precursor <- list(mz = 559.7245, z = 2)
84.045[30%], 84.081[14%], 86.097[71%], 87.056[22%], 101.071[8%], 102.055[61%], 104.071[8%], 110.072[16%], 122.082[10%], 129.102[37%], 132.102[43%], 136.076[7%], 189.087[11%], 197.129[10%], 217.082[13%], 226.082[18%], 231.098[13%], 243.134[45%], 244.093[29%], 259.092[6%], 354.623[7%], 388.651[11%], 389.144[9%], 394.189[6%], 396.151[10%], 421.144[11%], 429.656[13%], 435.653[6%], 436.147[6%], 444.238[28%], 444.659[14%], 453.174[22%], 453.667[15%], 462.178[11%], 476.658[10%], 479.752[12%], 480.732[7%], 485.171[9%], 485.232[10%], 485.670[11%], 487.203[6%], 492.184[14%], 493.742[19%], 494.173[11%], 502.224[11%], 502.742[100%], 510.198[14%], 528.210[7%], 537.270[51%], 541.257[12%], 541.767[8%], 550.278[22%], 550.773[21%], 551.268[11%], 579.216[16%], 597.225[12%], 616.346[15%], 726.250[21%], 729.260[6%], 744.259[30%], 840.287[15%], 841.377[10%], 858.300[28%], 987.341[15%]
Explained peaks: {"y1": 132.10, "b2": 259.09, "b3": 396.15, "b4": 510.20, "b5": 597.23, "b6": 744.26, "b7": 858.30, "b7 2+": 429.66, "b8": 987.34, "b8 2+": 494.17, "y2-H2O": 243.13, "b4-H2O": 492.18, "b5-H2O": 579.22, "b6-H2O": 726.25, "b7-H2O": 840.29, "b7-NH3 2+": 421.14, "b8-H2O 2+": 485.17, "b8-NH3 2+": 485.67, "a1": 102.06, "a2": 231.10, "internal NE-H2O": 226.08, "internal NE": 244.09, "E-H2O immonium": 84.05, "L/I immonium": 86.10, "N immonium": 87.06, "H immonium": 110.07}
Possible sequences:
#1 EEHNSM[Oxidation]NEL | almost certain
Modifications: oxidation on M6
Molecular formula: C43H67N13O20S
Calculated mass: 1117.4346 Da
Error: -0.1 ppm
Intensity explained: 50%
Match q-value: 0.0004
Protein: Nucleolar and spindle-associated protein 1 (NUSAP1, Q9BXS6)
Species: Homo sapiens
Order not fixed by the main ion series: none

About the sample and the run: The biological material was derived from Homo sapiens. HLA class I peptides immunopurified from 1x10^9 cells with W6/32 antibody, eluted with 1% TFA, 5 kDa filtered; Reprosil C18-Aqua capillary column, 180 min 7-40% acetonitrile gradient, Q Exactive Plus data-dependent MS/MS. Experimental condition: strain: HMy2.C1R transfected with HLA-B*40:02; material: B lymphoblastoid cells; extract: HLA class I-bound peptides (W6/32 immunoaffinity, acid elution). Protease digestion: not performed. Fragment ions were generated by HCD.